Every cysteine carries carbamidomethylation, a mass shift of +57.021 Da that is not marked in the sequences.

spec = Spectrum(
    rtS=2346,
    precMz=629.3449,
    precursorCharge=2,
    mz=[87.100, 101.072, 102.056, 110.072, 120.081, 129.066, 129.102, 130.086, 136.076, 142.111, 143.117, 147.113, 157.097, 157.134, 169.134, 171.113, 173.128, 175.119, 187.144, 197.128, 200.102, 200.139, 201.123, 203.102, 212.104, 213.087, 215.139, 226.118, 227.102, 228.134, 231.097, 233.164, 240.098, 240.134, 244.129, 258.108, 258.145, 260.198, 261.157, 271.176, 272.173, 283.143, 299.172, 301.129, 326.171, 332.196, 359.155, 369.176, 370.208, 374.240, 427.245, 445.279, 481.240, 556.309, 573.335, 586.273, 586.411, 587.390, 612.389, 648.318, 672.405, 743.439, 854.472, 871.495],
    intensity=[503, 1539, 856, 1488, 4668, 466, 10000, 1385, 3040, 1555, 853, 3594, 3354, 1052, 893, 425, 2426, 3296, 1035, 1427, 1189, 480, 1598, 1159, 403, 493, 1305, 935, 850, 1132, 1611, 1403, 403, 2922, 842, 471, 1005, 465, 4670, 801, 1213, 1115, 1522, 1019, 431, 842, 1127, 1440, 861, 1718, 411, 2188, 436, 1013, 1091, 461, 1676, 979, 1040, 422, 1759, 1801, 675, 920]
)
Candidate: [Carbamyl]-LTEQAVQAINK
Estimated confidence: 0.99
Elemental formula: C53H92N16O19 | Calculated mass: 1256.6725 Da | Error: +2.2 ppm | Backbone bonds with an ion: 10 of 10 | Neutral mass: 1256.675 Da
Fragment assignments:
immonium Q	101.07
immonium E	102.06
a1	129.10
y1-NH3	130.09
internal AV-CO	143.12
y1	147.11
b1	157.10
internal AV	171.11
internal QA	200.10
internal VQ-CO	200.14
internal TE-CO	203.10
internal TE-H2O	213.09
internal VQ	228.13
internal TE	231.10
internal EQ-H2O	240.10
b2-H2O	240.13
y2-NH3	244.13
internal EQ	258.11
b2	258.15
y2	261.16
internal QAV	299.17
internal TEQ	359.16
b3-H2O	369.18
internal AVQA	370.21
y3	374.24
y4	445.28
y5-NH3	556.31
y5	573.34
y6	672.41
y7	743.44
y8-NH3	854.47
y8	871.50

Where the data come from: Sample species: Homo sapiens. Experimental condition: material: lung tissue; clinical group: lung squamous cell carcinoma tumor; method: label-free LC-MS/MS, Q Exactive, basic reversed-phase fractionation; fraction: bRPLC fraction 02. Proteins were subjected to digestion with trypsin. Ions fragmented via HCD.